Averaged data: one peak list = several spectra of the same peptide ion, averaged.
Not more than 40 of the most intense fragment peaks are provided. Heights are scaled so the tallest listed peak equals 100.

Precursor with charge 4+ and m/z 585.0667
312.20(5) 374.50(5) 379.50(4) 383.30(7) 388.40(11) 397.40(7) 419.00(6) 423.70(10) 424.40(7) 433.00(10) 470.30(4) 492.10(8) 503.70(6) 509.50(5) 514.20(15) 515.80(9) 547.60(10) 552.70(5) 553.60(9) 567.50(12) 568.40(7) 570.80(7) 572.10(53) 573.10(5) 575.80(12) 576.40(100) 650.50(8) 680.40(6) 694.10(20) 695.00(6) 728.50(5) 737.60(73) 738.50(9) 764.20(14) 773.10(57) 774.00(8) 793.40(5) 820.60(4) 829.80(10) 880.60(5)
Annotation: b7++ at 397.40; b8++ at 433.00; y14+++ at 515.80; y15+++ at 553.60; y11++ at 650.50; b6+ at 680.40; y12++ at 694.10; y13++ at 737.60; y14++ at 773.10; b7+ at 793.40; y15++ at 829.80
Best hit: QLHSLTLASSNTDFALSLYKK (confidence 90%)
Modifications: none | Species: Rattus norvegicus

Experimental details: Source species: Rattus norvegicus. The data were collected using CID fragmentation. Fragment tolerance: 0.5 m/z.